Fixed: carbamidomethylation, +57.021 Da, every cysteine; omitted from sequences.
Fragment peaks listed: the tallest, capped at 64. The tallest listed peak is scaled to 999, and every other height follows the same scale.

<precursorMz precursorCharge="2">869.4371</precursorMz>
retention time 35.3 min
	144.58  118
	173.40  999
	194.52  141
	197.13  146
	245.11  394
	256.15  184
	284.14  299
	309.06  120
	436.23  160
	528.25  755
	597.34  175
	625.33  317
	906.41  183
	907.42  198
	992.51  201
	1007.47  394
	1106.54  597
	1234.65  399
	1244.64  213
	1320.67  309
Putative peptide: AHQVLSQLDLEIEEN, 60%
Measured neutral mass: 1736.860 Da
Fragment assignments:
ion	m/z
b4	436.23
b9	992.51
b11	1234.65

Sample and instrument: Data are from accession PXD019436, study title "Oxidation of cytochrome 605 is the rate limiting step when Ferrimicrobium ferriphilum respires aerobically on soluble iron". This sample is of Ferrimicrobium acidiphilum DSM 19497 origin. Sample details: run type: fraction series; strain: DSM 19497; material: cells; fraction: basic reverse phase fraction 07. Digestion protease: trypsin. Acquisition: HCD on Orbitrap Fusion.